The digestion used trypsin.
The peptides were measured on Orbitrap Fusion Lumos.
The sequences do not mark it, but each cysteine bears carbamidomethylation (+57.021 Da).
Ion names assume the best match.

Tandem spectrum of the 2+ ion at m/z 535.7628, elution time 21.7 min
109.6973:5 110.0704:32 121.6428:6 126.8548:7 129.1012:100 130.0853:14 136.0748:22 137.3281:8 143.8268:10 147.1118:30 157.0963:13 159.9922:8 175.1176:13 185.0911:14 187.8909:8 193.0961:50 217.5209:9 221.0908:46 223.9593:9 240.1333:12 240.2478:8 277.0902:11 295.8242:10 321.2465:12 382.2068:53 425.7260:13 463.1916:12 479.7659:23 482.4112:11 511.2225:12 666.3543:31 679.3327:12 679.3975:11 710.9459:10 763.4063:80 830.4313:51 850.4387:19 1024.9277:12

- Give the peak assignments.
  147.11 y1 +K, 666.35 y5, 763.41 y6 +P, 382.21 y6^2+, 850.44 y7 +S, 425.73 y7^2+, 221.09 b2 +GY, 129.10 y1-H2O, 130.09 y1-NH3, 193.10 a2, 157.10 internal SP-CO, 185.09 internal SP, 136.07 immonium Y

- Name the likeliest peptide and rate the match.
  GYSPSEFRK [highly likely, 95%]

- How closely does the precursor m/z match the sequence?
  Since the calculated m/z is 535.7669, the error works out to -7.7 ppm.

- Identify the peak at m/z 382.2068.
  The peak at m/z 382.2068 comes from y6^2+, that is, the last 6 residues (PSEFRK), charge 2+.